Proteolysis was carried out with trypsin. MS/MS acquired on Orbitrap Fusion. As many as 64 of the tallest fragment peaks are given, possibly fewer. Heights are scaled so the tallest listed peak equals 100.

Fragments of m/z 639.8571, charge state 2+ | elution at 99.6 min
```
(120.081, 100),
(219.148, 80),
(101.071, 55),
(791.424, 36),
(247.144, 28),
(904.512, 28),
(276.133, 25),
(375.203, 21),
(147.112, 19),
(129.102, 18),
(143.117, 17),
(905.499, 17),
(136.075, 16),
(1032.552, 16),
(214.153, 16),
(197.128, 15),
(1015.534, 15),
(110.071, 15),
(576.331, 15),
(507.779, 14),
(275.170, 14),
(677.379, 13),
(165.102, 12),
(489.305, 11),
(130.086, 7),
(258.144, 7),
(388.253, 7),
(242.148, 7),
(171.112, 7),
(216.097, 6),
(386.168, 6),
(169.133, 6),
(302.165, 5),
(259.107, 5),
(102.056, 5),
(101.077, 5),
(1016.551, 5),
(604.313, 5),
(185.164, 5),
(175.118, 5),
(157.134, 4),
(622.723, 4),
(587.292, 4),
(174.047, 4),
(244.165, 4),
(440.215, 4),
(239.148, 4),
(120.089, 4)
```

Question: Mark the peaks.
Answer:
m/z 147.112: y1
m/z 275.170: y2
m/z 388.253: y3
m/z 489.305: y4
m/z 576.331: y5
m/z 677.379: y6
m/z 791.424: y7
m/z 904.512: y8
m/z 1032.552: y9
m/z 247.144: b2
m/z 375.203: b3
m/z 129.102: y1-H2O
m/z 130.086: y1-NH3
m/z 258.144: y2-NH3
m/z 1015.534: y9-NH3
m/z 507.779: y9-H2O++
m/z 219.148: a2
m/z 214.153: int QI-CO
m/z 216.097: int NT
m/z 242.148: int QI
m/z 276.133: int FQ
m/z 101.071: imm. Q
m/z 120.081: imm. F

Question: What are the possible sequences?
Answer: VFQINTSTLQK
Confidence: 99%
Competing matches: none in contention

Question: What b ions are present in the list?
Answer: b2 and b3.